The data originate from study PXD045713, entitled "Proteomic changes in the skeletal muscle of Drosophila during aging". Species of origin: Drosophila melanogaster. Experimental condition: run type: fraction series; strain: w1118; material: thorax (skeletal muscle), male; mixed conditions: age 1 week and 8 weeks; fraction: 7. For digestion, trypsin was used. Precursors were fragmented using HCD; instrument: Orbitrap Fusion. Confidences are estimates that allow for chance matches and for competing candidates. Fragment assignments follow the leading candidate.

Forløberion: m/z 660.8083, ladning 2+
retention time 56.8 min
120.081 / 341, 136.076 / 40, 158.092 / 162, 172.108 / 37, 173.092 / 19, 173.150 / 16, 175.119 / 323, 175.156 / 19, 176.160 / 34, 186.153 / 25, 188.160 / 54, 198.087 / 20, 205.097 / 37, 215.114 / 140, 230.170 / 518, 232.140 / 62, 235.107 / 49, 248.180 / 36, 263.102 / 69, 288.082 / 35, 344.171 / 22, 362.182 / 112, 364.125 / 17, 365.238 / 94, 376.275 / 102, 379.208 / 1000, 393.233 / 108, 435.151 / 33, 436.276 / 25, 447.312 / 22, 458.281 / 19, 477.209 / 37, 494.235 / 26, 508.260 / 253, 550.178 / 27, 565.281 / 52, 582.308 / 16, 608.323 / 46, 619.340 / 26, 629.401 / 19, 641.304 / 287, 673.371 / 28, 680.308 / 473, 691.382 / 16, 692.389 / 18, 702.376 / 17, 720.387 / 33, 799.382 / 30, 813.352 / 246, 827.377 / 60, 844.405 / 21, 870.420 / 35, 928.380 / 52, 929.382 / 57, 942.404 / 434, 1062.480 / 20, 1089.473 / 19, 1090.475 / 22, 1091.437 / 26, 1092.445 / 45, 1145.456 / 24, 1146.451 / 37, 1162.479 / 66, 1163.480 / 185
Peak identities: 175.119 [y1 +R] | 232.140 [y2 +G] | 379.208 [y3 +F] | 494.235 [y4 +D] | 641.304 [y5 +F] | 813.352 [y7 +GD] | 928.380 [y8 +D] | 393.233 [b1 +[+229.1629]-Y] | 508.260 [b2 +D] | 565.281 [b3 +G] | 680.308 [b4 +D] | 827.377 [b5 +F] | 942.404 [b6 +D] | 1089.473 [b7 +F] | 158.092 [y1-NH3] | 215.114 [y2-NH3] | 362.182 [y3-NH3] | 477.209 [y4-NH3] | 365.238 [a1] | 799.382 [a5] | 205.097 [internal FG] | 235.107 [internal DF-CO] | 263.102 [internal DF] | 288.082 [internal DGD] | 435.151 [internal DGDF] | 120.081 [immonium F] | 136.076 [immonium Y] | 230.170 [tag ion] | 929.382 [y8 isotope] | 1090.475 [b7 isotope]
Best candidate: [+229.1629]-YDGDFDFGR
Confidence in the match: 99%
PTMs: a TMT 6/10/11-plex tag on the N-terminus | Backbone bonds with an ion: 8 of 8 | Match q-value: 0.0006 | From protein: Coenzyme Q8 (Coq8, Q9VYI6) | Measured neutral mass: 1319.602 Da | Residues the ladder does not order: none